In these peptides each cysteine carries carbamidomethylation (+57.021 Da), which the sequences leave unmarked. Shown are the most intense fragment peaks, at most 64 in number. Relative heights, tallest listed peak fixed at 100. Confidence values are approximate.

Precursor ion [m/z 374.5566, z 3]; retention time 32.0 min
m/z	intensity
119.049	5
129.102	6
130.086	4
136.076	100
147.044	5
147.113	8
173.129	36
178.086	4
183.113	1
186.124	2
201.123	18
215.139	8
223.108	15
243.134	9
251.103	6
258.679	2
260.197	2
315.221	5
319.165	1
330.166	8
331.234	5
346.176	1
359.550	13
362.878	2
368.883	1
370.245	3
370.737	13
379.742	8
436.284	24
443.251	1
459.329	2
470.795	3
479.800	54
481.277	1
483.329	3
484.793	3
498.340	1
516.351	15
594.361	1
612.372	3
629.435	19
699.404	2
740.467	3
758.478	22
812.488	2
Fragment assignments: 147.113 y1, 260.197 y2, 331.234 y3, 459.329 y4, 516.351 y5, 258.679 y5++, 629.435 y6, 315.221 y6++, 758.478 y7, 379.742 y7++, 436.284 y8++, 479.800 y9++, 251.103 b2, 129.102 y1-H2O, 130.086 y1-NH3, 740.467 y7-H2O, 370.737 y7-H2O++, 470.795 y9-H2O++, 346.176 b3-H2O, 223.108 a2, 368.883 precursor-NH3+++, 173.129 internal SL-CO, 183.113 internal SL-H2O, 186.124 internal GK, 201.123 internal SL, 215.139 internal LE-CO, 243.134 internal LE, 330.166 internal SLE, 370.245 internal LGKA, 443.251 internal SLEL, 136.076 immonium Y
Ranking: {"YSLELGKAIK": 0.99}
Modifications: none | Molecular formula: C52H88N12O15 | Mass error: -1.1 ppm | Bond coverage: 9 of 9 | Neutral mass: 1120.648 Da

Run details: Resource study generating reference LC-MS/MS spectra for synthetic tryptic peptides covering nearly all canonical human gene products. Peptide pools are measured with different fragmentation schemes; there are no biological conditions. Which fragmentation method? HCD. Material: synthetic peptides.